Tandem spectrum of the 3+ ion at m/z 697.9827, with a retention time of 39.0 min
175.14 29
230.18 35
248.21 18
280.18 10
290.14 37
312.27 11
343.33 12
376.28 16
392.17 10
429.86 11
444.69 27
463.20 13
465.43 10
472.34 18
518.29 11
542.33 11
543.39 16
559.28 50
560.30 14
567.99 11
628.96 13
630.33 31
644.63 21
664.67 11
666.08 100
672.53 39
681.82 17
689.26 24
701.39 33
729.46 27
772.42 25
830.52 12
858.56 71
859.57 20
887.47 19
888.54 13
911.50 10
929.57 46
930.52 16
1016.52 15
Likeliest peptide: (+229.16)-LEAEGEAM(+15.99)EDAAAPGDDR [confident, 99%]
Modifications: a TMT 6/10/11-plex tag on the N-terminus and oxidation on M8
Calculated mass: 2090.9265 Da
Precursor error: -0.1 ppm
Intensity explained: 65%
Bonds covered: 15 of 17
Source protein: Isoform 2 of NADH dehydrogenase [ubiquinone] flavoprotein 3, mitochondrial (NDUFV3, P56181-2)
Organism: Homo sapiens
Observed mass: 2090.926 Da
Order taken from the database: P14-D16
Marked peaks:
  175.14 y1
  290.14 y2
  559.28 y5
  280.18 y5^2
  630.33 y6
  701.39 y7
  772.42 y8
  887.47 y9
  444.69 y9^2
  1016.52 y10
  343.33 b1
  472.34 b2
  543.39 b3
  672.53 b4
  729.46 b5
  858.56 b6
  929.57 b7
  465.43 b7^2
  542.33 y5-17
  911.50 b7-18
  830.52 a6
  560.30 y5+i
  859.57 b6+i
  888.54 y9+i
  930.52 b7+i

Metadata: The sample material stems from Homo sapiens. Proteolysis was carried out with trypsin. Instrument = Orbitrap Fusion; fragmentation = HCD. The fragment scans are low resolution (about ±0.5 m/z).